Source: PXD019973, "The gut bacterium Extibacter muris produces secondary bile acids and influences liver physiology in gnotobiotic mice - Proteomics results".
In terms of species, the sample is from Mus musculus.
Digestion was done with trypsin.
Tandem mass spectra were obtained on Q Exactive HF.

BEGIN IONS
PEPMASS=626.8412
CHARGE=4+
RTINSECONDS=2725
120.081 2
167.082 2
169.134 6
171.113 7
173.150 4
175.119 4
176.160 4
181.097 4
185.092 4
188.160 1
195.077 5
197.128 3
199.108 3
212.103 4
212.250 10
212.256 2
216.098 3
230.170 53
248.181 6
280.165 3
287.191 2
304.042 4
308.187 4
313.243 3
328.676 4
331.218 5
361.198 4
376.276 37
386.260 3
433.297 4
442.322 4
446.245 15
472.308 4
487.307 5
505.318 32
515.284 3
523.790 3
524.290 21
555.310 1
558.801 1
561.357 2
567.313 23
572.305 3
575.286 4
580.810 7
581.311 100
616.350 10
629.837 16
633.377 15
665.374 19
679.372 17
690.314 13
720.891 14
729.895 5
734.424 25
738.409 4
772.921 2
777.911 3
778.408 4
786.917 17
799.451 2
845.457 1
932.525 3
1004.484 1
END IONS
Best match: [TMT6plex]-TDEDK[TMT6plex]NPVTNPTTQEK[TMT6plex]
Estimated probability: 0.99
Modifications: a TMT 6/10/11-plex tag on the N-terminus, a TMT 6/10/11-plex tag on K5 and a TMT 6/10/11-plex tag on K16
Elemental formula: C98[13C]12H181N24[15N]3O38
Calculated monoisotopic mass: 2503.3374 Da
Precursor mass error: -0.7 ppm
Matched intensity: 77%
Cleavages seen: 14 of 15
Taxon: Mus musculus
Measured neutral mass: 2503.336 Da
Order taken from the database: P11-T12
Fragment annotation: {"int(PV-CO)": 169.134, "int(PT-CO)": 171.113, "int(PT-H2O)": 181.097, "int(PV)": 197.128, "int(PT)": 199.108, "int(NP)": 212.103, "int(TN)": 216.098, "whole tag": 230.170, "y(3)-H2O²⁺": 308.187, "b(1)": 331.218, "y(1)": 376.276, "b(2)": 446.245, "int(K[TMT6plex]N)": 472.308, "y(2)-H2O": 487.307, "y(2)": 505.318, "b(5)-H2O²⁺": 515.284, "y(7)²⁺": 523.790, "b(5)²⁺": 524.290, "b(6)-H2O²⁺": 572.305, "b(3)": 575.286, "b(6)²⁺": 581.311, "y(3)-NH3": 616.350, "b(7)²⁺": 629.837, "y(3)": 633.377, "b(8)²⁺": 679.372, "b(4)": 690.314, "b(9)-H2O²⁺": 720.891, "b(9)²⁺": 729.895, "y(4)": 734.424, "b(10)-H2O²⁺": 777.911, "b(10)-NH3²⁺": 778.408, "b(10)²⁺": 786.917, "y(6)": 932.525}